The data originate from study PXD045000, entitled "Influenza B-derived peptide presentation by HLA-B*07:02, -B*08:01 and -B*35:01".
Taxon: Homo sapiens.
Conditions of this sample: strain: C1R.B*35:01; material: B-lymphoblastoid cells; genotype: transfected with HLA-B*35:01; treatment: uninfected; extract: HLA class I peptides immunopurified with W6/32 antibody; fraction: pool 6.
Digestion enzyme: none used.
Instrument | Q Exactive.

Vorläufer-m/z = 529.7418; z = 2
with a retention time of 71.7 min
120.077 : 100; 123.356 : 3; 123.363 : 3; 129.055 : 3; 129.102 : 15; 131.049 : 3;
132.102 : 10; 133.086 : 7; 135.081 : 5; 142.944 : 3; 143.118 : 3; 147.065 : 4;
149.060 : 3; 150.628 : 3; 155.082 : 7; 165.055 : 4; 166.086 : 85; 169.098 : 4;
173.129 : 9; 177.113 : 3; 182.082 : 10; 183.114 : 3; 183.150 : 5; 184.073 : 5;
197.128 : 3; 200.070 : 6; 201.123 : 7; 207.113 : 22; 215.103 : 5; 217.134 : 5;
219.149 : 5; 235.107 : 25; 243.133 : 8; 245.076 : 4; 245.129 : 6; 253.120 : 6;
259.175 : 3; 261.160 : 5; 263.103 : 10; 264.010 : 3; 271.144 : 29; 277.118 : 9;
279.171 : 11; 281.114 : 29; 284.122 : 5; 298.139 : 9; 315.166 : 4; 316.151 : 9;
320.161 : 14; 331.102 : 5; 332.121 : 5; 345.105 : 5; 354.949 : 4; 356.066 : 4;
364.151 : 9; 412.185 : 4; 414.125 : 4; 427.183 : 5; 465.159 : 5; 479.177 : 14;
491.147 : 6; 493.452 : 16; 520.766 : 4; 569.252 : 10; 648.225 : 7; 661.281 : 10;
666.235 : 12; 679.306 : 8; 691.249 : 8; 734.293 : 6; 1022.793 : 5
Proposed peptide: SFEDVTVDF
Assignment confidence: 0.99
PTMs: none
Molecular formula: C48H67N9O18
Calculated monoisotopic mass: 1057.4604 Da
Explained intensity: 32%
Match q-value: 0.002
Measured neutral mass: 1057.469 Da
Annotated peaks:
166.086	y1
281.114	y2
235.107	b2
364.151	b3
479.177	b4
263.103	y2-H2O
661.281	b6-H2O
207.113	a2
298.139	int(DVT-H2O)
316.151	int(DVT)